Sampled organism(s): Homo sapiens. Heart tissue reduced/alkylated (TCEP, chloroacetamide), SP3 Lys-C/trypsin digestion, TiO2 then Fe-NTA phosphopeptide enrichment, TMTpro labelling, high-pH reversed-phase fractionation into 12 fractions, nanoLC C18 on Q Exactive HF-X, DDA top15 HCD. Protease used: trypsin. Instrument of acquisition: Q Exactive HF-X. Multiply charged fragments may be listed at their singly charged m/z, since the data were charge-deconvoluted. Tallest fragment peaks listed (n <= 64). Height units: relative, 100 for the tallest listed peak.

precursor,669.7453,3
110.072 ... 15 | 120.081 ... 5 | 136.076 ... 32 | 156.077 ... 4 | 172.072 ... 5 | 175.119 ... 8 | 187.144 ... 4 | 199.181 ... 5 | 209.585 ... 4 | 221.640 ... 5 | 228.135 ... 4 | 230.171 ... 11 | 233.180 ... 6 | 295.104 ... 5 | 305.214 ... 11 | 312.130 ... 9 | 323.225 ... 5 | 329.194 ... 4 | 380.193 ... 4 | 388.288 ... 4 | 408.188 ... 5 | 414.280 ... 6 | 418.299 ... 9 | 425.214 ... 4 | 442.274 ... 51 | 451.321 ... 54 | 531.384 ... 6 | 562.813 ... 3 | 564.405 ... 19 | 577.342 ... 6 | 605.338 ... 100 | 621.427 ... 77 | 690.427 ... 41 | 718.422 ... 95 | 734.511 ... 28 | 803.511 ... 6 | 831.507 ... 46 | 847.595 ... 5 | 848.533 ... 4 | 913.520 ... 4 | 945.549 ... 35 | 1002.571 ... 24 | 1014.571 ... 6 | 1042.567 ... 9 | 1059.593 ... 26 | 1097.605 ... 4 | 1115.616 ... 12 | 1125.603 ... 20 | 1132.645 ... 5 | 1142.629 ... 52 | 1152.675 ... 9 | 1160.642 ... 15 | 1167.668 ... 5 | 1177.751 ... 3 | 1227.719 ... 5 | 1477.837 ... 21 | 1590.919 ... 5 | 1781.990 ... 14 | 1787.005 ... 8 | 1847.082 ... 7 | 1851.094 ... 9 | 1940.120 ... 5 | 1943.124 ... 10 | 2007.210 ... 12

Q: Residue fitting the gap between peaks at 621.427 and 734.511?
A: Gap of 113.084 observed, consistent with residue mass 113.084 for leucine or isoleucine (L/I).

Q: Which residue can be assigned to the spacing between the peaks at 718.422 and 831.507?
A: It works out to 113.085, which fits leucine or isoleucine (L/I) (residue mass 113.084).

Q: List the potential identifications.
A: (tmtpro)-HYILNGGTLLGLK(tmtpro), probability 0.99

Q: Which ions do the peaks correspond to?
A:
ion	m/z
immonium H	110.07
immonium Y	136.08
NG internal	172.07
b1(2+)	221.64
LN internal	228.14
tag ion	305.21
a1	414.28
b1	442.27
y1	451.32
y2	564.41
a2	577.34
b2	605.34
y3	621.43
a3	690.43
b3	718.42
y4	734.51
a4	803.51
b4	831.51
y5	847.60
b5	945.55
b6	1002.57
b7-NH3	1042.57
b7	1059.59
a8	1132.65
b8-H2O	1142.63
b8	1160.64

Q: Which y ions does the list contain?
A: y1, y2, y3, y4 and y5.

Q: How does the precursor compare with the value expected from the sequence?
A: The error is -1.6 ppm relative to the theoretical m/z of 669.7464.

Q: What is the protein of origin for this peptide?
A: Alpha-2-macroglobulin (A2M, P01023), residues 479 to 491.